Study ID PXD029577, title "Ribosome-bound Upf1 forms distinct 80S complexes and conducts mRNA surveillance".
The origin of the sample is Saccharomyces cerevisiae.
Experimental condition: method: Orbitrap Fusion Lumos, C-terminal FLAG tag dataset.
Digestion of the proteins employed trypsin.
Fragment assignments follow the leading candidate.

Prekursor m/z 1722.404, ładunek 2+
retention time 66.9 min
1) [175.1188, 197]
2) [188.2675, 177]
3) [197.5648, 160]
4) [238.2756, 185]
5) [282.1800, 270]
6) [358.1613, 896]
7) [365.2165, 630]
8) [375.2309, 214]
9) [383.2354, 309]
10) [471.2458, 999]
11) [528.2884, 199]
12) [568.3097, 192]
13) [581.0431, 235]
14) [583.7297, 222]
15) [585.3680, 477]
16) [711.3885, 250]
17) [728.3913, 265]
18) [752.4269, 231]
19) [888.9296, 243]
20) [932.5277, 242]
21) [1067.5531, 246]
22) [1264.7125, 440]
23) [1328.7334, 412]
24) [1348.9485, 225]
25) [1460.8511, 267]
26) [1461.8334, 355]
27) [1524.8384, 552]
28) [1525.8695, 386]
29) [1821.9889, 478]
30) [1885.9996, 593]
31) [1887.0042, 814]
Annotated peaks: 175.1188 is y1, 375.2309 is y3, 585.3680 is y5, 932.5277 is y8, 1328.7334 is y12, 1524.8384 is y14, 1885.9996 is y17, 358.1613 is b3, 471.2458 is b4, 752.4269 is b7, 1460.8511 is y14-64, 282.1800 is PLA internal, 365.2165 is PVPA internal, 1887.0042 is y17 13C
Interpretation: (ac)-SDLLPLATYSLNVEPYTPVPAIDVTM(ox)PITVR (confidence 90%)
Modified residues: acetylation on the N-terminus and oxidation on M26
Elemental formula: C157H251N35O49S
Monoisotopic mass: 3442.7946 Da
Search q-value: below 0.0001
Organism: Saccharomyces cerevisiae
Precursor neutral mass: 3442.793 Da